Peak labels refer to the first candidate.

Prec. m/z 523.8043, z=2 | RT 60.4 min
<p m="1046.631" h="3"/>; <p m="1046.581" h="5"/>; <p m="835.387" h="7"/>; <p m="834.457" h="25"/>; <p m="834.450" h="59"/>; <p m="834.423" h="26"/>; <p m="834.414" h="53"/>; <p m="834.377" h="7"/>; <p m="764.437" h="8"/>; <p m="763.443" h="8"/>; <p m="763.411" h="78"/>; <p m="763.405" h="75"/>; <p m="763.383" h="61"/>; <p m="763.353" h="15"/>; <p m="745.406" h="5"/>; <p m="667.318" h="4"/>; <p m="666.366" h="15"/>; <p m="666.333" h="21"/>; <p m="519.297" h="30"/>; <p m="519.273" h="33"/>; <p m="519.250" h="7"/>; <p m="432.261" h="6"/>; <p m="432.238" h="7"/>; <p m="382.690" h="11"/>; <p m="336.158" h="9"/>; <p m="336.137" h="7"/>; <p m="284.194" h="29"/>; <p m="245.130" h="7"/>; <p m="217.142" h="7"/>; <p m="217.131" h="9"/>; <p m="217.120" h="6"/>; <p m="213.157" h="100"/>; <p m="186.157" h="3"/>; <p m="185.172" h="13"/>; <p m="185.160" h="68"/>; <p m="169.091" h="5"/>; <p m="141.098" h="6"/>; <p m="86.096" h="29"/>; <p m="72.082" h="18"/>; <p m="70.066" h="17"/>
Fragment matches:
* 432.261 = y4
* 519.297 = y5
* 666.366 = y6
* 763.411 = y7
* 834.450 = y8
* 213.157 = b2
* 284.194 = b3
* 745.406 = y7-H2O
* 185.160 = a2
* 217.131 = internal PF-CO
* 245.130 = internal PF
* 70.066 = imm P
* 72.082 = imm V
* 86.096 = imm L/I
What it could be:
1) VIAPFSGTVR (99%)
Elemental formula: C48H79N13O13; Theoretical neutral mass: 1045.5920 Da; Error: +1.9 ppm; Protein: PTS system IIA component, Glc family (Lreu_1768, A5VMD3); Residues the ladder does not order: V1-I2, G7-R10

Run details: Conditions of this sample: organism: Lactobacillus reuteri; strain: ATCC 23272; material: cell pellet; time: 60 h growth; medium: MRS broth, anaerobic. Protease used: trypsin. Measurements were performed with TripleTOF 5600 as the instrument.